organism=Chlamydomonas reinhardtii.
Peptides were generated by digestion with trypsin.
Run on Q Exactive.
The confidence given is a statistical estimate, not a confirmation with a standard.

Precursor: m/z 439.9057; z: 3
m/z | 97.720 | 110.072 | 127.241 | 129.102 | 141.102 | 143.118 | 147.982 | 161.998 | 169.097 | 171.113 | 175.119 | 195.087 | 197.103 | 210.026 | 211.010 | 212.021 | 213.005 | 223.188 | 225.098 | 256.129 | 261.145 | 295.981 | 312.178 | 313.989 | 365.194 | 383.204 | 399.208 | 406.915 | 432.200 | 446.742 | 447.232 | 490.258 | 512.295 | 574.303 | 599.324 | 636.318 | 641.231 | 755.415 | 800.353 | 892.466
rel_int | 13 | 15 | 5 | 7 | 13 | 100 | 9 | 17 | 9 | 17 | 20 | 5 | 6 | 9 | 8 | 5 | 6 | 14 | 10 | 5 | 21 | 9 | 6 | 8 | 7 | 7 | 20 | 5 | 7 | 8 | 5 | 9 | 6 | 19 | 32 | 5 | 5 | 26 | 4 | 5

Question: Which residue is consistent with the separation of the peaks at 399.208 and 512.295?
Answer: The match is leucine or isoleucine (L/I): gap 113.087, residue mass 113.084.

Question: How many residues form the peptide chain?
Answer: 13 residues in total.

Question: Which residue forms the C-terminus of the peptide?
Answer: It is arginine (R).

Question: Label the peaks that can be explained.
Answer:
175.119 y1+ +R
312.178 y2+ +H
399.208 y3+ +S
512.295 y4+ +L
599.324 y5+ +S
755.415 y7+ +GV
446.742 y8++ +H
490.258 y9++ +S
574.303 y11++ +PA
383.204 y11+++
171.113 b2+ +GL
143.118 a2+
141.102 internal PA-CO
169.097 internal PA
195.087 internal HG
197.103 internal SH-CO
225.098 internal SH
256.129 internal PAS
110.072 immonium H

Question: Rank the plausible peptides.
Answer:
- GLPASHGVSLSHR | 0.99